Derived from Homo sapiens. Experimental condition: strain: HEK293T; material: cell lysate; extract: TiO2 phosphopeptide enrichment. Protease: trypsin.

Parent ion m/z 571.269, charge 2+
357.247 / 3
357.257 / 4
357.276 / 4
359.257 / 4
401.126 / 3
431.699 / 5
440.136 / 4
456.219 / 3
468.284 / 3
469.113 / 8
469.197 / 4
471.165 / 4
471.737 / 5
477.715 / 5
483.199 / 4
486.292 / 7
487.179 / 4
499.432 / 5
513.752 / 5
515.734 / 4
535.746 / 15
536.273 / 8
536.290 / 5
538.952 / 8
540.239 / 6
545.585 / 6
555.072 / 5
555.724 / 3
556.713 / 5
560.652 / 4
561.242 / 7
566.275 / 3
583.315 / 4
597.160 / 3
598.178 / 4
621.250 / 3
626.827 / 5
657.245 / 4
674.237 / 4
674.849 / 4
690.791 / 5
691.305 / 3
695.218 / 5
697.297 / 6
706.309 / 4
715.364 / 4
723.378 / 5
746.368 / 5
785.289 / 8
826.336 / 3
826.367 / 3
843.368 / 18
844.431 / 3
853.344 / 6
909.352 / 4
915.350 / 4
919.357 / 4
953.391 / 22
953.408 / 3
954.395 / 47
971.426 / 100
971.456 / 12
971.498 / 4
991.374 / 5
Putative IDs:
- AVQY(ph)NEPLK | confident, 99%
Modified residues: phosphorylation on Y4 | Elemental formula: C48H77N12O18P | Bonds covered: 5 of 8 | Protein match: Protein RRP5 homolog (PDCD11, Q14690) | Protein positions: 1684-1692 | Species: Homo sapiens | Order not fixed by the main ion series: Y4-N5, P7-K9
Interpreted peaks: {"357.247": "y3", "468.284": "y4-H2O", "471.165": "internal-VQY(ph)", "486.292": "y4", "535.746": "y8^2", "583.315": "y5-NH3", "785.289": "b6", "826.336": "y6-NH3", "843.368": "y6", "953.408": "y7-H2O", "954.395": "y7-NH3", "971.426": "y7"}